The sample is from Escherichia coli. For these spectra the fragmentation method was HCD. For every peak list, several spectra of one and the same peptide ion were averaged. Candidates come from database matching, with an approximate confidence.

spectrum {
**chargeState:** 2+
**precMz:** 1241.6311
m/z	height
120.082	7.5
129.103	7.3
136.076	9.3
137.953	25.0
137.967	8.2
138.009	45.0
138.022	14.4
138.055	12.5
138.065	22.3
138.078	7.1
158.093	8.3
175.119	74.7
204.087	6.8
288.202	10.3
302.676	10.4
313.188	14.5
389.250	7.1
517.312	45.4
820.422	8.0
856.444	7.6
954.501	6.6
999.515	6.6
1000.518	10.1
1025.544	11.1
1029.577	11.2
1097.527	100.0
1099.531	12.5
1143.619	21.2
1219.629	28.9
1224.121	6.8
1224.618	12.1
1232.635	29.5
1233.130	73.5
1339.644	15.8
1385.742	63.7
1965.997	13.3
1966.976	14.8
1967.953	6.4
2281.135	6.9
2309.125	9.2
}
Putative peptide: LAQFTSLQADLENGVNLEQTIR with a sodium ion in place of a proton (+21.982 Da); the site is not settled
How sure: 90%
Organism: Escherichia coli
Peak annotations: y1+ = 175.119 | y2+ = 288.202 | y3+ = 389.250 | y4+ = 517.312 | y9+ = 1029.577 | y10+ = 1143.619 | y12+ = 1385.742 | b3+ = 313.188 | b10+ = 1097.527 | b12+ = 1339.644 | y1-NH3+ = 158.093 | y7-NH3+ = 856.444 | y20-NH3+ = 2281.135 | prec-H2O++ = 1232.635 | prec-NH3++ = 1233.130 | Imm-F = 120.082